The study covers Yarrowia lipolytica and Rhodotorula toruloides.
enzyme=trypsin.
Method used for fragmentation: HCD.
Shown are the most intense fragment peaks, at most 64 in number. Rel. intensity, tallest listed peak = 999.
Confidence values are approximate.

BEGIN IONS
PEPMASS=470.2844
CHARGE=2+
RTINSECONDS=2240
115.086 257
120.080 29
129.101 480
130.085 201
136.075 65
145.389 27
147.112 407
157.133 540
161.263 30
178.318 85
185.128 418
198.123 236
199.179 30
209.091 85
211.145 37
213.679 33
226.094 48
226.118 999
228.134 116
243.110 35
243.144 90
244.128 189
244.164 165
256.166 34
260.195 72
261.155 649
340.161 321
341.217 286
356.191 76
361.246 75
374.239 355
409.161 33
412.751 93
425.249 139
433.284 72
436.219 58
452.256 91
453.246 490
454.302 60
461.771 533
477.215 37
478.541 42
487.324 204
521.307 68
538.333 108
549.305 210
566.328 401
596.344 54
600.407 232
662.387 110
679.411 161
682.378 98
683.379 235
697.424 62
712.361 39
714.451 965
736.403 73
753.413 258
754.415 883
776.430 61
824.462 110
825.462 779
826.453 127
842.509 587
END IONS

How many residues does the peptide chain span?
8 residues in total.

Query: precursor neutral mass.
The m/z less the proton mass (1.00728), all multiplied by 2, is 938.554 Da.

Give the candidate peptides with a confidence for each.
PQNLLINK
Match confidence: firm
Also possible: none found

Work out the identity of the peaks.
y1 = 147.112, y2 = 261.155, y3 = 374.239, y4 = 487.324, y4^2 = 244.164, y5 = 600.407, y6 = 714.451, y7 = 842.509, b2 = 226.118, b3 = 340.161, b4 = 453.246, b5 = 566.328, b6 = 679.411, y1-H2O = 129.101, y1-NH3 = 130.085, y2-H2O = 243.144, y2-NH3 = 244.128, y6-NH3 = 697.424, b2-NH3 = 209.091, b4-NH3 = 436.219, b5-NH3 = 549.305, b6-NH3 = 662.387, b7-NH3 = 776.430, a2 = 198.123, a4 = 425.249, a5 = 538.333, precursor-NH3^2 = 461.771, internal NL = 228.134, internal QN = 243.110, internal NLL = 341.217, internal QNL = 356.191, internal NLLI = 454.302

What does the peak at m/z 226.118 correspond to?
m/z 226.118 is assigned as b2, that is, the first 2 residues (PQ), charge 1+.

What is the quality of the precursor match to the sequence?
From the calculated m/z, 470.2847, an error of -0.7 ppm follows.

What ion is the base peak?
m/z 226.118 corresponds to b2, i.e. the first 2 residues (PQ), charge 1+.